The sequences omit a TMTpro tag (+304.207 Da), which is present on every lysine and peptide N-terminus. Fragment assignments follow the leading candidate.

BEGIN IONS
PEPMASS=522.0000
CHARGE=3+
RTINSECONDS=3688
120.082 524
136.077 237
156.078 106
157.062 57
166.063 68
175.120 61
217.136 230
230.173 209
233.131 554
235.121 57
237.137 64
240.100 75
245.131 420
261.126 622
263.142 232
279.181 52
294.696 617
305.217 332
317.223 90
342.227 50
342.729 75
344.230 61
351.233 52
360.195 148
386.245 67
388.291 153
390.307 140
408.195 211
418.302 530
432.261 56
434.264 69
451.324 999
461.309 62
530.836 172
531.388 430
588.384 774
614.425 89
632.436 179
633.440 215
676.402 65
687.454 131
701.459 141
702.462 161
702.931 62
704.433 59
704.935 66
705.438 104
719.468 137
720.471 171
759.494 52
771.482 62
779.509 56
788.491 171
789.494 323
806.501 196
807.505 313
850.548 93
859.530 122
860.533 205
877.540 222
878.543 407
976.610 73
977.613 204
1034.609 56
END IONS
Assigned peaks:
| m/z | ion |
|---|---|
| 451.324 | y1 |
| 588.384 | y2 |
| 294.696 | y2^2 |
| 687.454 | y3 |
| 344.230 | y3^2 |
| 418.302 | b1 |
| 531.388 | b2 |
| 632.436 | b3 |
| 719.468 | b4 |
| 806.501 | b5 |
| 877.540 | b6 |
| 976.610 | b7 |
| 614.425 | b3-18 |
| 701.459 | b4-18 |
| 788.491 | b5-18 |
| 859.530 | b6-18 |
| 390.307 | a1 |
| 305.217 | tag ion |
Suggested sequence: LLTSSAVHK, 0.99
Formula: C58[13C]14H124N14[15N]4O19; Monoisotopic mass: 1562.9641 Da; Error: +9.0 ppm; Cleavages seen: 8 of 8; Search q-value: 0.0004; Protein: Ubiquitin carboxyl-terminal hydrolase 24 (Usp24, B1AY13); Organism: Mus musculus; Neutral mass: 1562.978 Da

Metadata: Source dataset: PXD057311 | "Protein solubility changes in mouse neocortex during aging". Taxonomy: Mus musculus. The sample: run type: fraction series; material: neocortex; fraction: basic pH fraction 30. Proteins were digested with trypsin. Run on Orbitrap Exploris 480, fragmented with HCD.